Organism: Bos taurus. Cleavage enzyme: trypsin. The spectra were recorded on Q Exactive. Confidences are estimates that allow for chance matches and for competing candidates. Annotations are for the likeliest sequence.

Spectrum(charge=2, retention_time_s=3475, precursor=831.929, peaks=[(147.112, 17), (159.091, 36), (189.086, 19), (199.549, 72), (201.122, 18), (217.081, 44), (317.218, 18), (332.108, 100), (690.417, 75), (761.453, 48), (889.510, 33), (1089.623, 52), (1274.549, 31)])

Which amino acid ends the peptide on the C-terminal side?
The residue is lysine (K).

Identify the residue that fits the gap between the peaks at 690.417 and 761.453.
The separation is 71.036, consistent with alanine (A) at residue mass 71.037.

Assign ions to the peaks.
147.112  y1
189.086  a2
201.122  int. TV
217.081  b2
317.218  y3
332.108  b3
690.417  y6
761.453  y7
889.510  y8
1089.623  y10

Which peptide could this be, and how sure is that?
SEDLETVQAPYLGLK (very high, 99%)

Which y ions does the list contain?
y1, y3, y6, y7, y8 and y10.

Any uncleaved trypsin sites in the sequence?
The peptide contains none.

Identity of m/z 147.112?
m/z 147.112 is labelled y1, which refers to the last residue (K), charge 1+.

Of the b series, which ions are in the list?
b2 and b3.